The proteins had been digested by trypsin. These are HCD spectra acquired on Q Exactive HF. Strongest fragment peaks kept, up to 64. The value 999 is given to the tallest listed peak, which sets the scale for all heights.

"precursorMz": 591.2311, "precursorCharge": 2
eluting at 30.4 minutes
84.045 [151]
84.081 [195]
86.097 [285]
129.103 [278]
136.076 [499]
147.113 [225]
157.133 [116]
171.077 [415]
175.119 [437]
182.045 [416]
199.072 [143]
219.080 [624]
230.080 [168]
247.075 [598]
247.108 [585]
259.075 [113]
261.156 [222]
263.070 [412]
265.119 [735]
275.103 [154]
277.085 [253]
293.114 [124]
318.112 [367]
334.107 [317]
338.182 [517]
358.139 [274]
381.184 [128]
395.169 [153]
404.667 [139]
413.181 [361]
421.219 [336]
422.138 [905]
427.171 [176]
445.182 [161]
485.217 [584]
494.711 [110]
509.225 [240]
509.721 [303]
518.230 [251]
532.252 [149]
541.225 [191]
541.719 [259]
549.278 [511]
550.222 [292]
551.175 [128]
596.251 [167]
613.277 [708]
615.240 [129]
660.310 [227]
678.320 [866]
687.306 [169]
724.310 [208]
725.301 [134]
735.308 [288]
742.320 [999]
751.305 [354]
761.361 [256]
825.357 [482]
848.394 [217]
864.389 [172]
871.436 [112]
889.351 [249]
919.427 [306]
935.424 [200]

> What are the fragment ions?
y1 175.119
y2 338.182
y3 485.217
y4 613.277
y5 742.320
y6 889.351
y6^2+ 445.182
b2 293.114
y3-64 421.219
y4-64 549.278
y4-17 596.251
y5-64 678.320
y5-18 724.310
y6-64 825.357
y6-64^2+ 413.181
b2-18 275.103
b3-18 422.138
b4-18 551.175
a2 265.119
imm. E-18 84.045
imm. Y 136.076

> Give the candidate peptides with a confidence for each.
EYM[Oxidation]EQM[Oxidation]YR, probability 0.99

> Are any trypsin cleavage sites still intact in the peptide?
No.

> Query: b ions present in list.
b2.